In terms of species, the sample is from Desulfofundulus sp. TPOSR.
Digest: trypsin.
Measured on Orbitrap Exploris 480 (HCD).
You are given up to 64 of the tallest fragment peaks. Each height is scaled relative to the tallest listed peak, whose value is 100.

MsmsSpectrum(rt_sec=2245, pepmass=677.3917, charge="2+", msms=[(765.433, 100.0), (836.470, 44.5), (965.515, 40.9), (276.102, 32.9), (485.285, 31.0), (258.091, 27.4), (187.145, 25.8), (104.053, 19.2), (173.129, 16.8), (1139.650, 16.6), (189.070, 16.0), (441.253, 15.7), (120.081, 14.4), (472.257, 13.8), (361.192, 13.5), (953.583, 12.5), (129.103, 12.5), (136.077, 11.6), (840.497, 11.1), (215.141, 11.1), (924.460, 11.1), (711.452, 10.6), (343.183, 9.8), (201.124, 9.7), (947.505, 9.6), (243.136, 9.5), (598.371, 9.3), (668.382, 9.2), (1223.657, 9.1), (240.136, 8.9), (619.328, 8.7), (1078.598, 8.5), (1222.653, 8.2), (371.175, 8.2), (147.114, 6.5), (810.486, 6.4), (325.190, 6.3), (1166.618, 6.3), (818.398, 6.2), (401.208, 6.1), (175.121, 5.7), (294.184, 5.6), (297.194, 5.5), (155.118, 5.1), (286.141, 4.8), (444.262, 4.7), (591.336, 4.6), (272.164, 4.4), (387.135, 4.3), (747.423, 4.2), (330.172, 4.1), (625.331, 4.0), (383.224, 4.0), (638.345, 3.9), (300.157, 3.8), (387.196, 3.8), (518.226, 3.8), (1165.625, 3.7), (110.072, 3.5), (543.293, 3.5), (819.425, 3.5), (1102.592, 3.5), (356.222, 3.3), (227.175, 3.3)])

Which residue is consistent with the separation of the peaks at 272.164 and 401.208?
The gap equals 129.044 and corresponds to glutamate (E), which has a residue mass of 129.043.

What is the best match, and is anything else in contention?
* TLGELELLPGVGR | 99%

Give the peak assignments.
485.285 [y5] | 187.145 [a2] | 1139.650 [y11] | 953.583 [y9] | 840.497 [y8] | 215.141 [b2] | 711.452 [y7] | 598.371 [y6] | 668.382 [parent-H2O^2] | 401.208 [b4] | 175.121 [y1] | 272.164 [b3] | 625.331 [b6-H2O] | 300.157 [int. LGE] | 356.222 [int. LEL]

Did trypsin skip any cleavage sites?
No.

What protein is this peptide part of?
Endonuclease III (nth, A0A1M6K7T0, Desulfofundulus thermosubterraneus), residues 121 to 133.